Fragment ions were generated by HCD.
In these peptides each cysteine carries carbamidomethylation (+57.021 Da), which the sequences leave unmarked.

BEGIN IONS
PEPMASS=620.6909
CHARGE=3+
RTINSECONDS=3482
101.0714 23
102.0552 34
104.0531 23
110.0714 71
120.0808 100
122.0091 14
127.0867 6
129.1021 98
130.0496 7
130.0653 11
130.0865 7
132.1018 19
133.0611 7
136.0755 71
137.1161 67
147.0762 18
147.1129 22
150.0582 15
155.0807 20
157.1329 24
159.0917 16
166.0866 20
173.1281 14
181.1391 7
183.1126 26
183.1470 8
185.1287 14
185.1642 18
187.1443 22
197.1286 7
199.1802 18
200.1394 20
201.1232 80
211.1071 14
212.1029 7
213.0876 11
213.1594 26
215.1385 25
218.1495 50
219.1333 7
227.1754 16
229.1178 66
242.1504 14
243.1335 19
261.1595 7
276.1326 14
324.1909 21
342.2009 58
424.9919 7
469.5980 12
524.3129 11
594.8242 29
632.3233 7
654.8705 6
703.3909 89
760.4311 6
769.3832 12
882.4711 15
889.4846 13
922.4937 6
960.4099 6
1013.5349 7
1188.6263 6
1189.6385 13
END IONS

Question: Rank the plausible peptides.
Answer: EVLLPGLQKLHDALDAK
Probability: 0.99

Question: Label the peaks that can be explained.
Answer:
ion	m/z
y1	147.1129
y2	218.1495
y6	632.3233
y7	769.3832
y8	882.4711
y12(2+)	654.8705
y13(2+)	703.3909
b2	229.1178
b3	342.2009
y1-18	129.1021
y1-17	130.0865
y2-18	200.1394
b2-18	211.1071
b3-18	324.1909
a1	102.0552
a2	201.1232
imm(Q)	101.0714
imm(H)	110.0714

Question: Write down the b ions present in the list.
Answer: b2 and b3.

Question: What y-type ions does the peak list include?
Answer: y1, y2, y6, y7, y8, y12 and y13.

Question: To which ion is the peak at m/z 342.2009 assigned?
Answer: The m/z 342.2009 peak is b3, meaning the first 3 residues (EVL), charge 1+.